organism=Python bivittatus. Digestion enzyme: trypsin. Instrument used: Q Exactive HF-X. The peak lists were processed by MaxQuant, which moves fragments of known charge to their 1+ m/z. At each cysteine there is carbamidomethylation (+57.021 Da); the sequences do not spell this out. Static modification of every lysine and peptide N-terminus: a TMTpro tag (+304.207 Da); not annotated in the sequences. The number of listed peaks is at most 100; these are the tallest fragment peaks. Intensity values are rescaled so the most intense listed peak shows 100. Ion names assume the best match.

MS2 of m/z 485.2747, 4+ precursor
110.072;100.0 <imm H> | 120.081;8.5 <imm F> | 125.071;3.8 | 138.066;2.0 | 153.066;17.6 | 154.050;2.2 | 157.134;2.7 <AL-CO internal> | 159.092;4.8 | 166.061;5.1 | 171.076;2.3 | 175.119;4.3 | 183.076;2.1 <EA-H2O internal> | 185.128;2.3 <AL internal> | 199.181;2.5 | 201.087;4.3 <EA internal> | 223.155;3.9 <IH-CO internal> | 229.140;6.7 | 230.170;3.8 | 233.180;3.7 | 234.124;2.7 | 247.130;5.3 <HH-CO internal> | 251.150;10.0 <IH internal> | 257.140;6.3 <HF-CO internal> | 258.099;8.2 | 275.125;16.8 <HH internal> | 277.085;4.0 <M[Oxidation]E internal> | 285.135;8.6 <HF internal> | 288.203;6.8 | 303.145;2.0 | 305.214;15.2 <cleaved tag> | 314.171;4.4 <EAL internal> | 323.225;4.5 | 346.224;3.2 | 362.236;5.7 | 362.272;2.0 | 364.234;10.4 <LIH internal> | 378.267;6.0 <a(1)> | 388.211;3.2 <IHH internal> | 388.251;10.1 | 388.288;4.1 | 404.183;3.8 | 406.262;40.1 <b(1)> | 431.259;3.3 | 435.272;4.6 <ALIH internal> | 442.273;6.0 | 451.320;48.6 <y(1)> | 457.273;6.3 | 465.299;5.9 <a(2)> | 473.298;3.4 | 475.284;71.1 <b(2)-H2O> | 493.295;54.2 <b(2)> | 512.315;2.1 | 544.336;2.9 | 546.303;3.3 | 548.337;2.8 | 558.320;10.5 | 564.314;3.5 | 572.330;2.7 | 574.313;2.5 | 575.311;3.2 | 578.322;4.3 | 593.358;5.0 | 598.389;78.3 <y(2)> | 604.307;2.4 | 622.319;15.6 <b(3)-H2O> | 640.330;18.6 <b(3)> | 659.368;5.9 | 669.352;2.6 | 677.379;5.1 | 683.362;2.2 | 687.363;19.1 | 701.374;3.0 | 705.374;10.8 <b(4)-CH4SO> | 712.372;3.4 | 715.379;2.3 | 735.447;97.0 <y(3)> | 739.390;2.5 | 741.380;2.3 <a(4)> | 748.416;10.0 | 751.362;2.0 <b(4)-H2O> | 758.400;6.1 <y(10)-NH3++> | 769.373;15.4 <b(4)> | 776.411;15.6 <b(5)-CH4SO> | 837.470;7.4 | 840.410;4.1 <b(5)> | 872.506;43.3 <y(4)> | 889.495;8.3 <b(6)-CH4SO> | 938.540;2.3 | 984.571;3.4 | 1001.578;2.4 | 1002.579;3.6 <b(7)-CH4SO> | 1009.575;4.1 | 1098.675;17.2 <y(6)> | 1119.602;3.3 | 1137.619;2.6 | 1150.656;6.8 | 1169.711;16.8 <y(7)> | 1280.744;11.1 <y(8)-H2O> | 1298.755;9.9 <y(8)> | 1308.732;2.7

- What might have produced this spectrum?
  TSM[Oxidation]EALIHHFK (confidence 0.99)

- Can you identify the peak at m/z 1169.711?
  Assignment for m/z 1169.711: y(7), i.e. the last 7 residues (ALIHHFK), charge 1+.